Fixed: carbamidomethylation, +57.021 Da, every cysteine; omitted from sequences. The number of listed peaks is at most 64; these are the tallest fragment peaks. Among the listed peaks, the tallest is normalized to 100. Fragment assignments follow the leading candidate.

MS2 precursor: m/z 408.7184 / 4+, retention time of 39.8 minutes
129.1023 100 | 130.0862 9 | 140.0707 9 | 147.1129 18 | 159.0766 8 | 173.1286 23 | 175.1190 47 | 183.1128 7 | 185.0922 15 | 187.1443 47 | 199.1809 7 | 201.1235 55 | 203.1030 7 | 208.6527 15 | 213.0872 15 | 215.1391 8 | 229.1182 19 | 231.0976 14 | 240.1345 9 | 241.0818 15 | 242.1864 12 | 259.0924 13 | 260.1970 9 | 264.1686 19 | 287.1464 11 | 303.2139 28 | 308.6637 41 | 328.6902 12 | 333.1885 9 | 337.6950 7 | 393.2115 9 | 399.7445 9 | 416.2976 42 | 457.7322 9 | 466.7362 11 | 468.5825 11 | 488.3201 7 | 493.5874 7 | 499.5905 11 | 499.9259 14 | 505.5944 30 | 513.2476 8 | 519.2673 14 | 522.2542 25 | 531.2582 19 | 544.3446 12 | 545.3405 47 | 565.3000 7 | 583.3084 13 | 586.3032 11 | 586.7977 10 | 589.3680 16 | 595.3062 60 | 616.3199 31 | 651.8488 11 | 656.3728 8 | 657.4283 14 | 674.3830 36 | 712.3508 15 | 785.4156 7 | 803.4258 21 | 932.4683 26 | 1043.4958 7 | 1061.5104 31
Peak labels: 175.1190 -> y1 | 303.2139 -> y2 | 416.2976 -> y3 | 208.6527 -> y3++ | 545.3405 -> y4 | 674.3830 -> y5 | 337.6950 -> y5++ | 803.4258 -> y6 | 932.4683 -> y7 | 466.7362 -> y7++ | 1061.5104 -> y8 | 531.2582 -> y8++ | 595.3062 -> y9++ | 651.8488 -> y10++ | 468.5825 -> y11+++ | 229.1182 -> b2 | 264.1686 -> y4-H2O++ | 656.3728 -> y5-H2O | 328.6902 -> y5-H2O++ | 785.4156 -> y6-H2O | 393.2115 -> y6-H2O++ | 457.7322 -> y7-H2O++ | 1043.4958 -> y8-H2O | 522.2542 -> y8-H2O++ | 586.3032 -> y9-H2O++ | 586.7977 -> y9-NH3++ | 201.1235 -> a2 | 187.1443 -> int TL-CO | 203.1030 -> int ET-CO | 213.0872 -> int ET-H2O | 215.1391 -> int TL | 231.0976 -> int ET | 241.0818 -> int EE-H2O | 242.1864 -> int LK | 259.0924 -> int EE
Rank 1: VETLKEEEEELKR
Certainty: 99%
Modified residues: none; Theoretical neutral mass: 1630.8414 Da; Mass error: +1.9 ppm; Bonds covered: 11 of 12; Order not shown by the fragments: V1-E2

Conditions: Species: Homo sapiens. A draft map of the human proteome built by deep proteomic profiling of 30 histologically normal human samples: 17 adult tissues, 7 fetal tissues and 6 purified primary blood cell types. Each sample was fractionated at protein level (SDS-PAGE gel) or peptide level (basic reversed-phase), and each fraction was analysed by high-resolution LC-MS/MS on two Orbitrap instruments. Recorded for this sample: clinical group: histologically normal; time: adult; material: natural killer cells; extract: SDS-PAGE gel protein fractionation; method: gel fractionation, LTQ Orbitrap Elite; fraction: 09. The proteins were cleaved with trypsin. The technique used to fragment the peptides was HCD.